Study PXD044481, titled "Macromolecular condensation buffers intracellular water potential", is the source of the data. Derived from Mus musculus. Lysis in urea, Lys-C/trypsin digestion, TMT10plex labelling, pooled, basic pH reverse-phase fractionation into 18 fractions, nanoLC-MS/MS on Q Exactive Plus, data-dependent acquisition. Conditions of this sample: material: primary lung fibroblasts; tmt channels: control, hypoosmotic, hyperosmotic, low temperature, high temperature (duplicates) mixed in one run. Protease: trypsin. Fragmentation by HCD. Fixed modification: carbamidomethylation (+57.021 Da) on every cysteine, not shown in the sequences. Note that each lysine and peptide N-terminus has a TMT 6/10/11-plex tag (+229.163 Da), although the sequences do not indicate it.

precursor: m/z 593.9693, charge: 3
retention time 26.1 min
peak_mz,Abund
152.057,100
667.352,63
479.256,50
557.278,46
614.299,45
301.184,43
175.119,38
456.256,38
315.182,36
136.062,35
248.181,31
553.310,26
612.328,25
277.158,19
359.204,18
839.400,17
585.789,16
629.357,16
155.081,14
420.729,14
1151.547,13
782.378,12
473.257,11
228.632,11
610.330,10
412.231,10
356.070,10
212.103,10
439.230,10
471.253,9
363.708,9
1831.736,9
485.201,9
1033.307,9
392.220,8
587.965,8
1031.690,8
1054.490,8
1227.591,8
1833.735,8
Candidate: RGGEPGGTGDGGPPPSR
P(correct): 99%
Calculated monoisotopic mass: 1778.8863 Da
Error: -0.1 ppm
Bonds covered: 12 of 16
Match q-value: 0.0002
From protein: Segment polarity protein dishevelled homolog DVL-2 (Dvl2, Q60838)
Position in protein: 633-649
Residues whose order the peaks leave open: R1-E4, P15-S16
Fragment annotation:
mz,ion
155.081,internal PG
175.119,y1
212.103,internal PGG
228.632,y4++
277.158,y5++
315.182,b4++
359.204,y3
363.708,b5++
392.220,b6++
420.729,b7++
439.230,y4-NH3
456.256,y4
471.253,b8++
485.201,internal PGGTGD
553.310,y5
557.278,b10++
585.789,b11++
587.965,precursor-H2O+++
610.330,y6
612.328,b4-NH3
614.299,b12++
629.357,b4
667.352,y7
782.378,y8
839.400,y9
1054.490,y12
1151.547,y13
1227.591,b12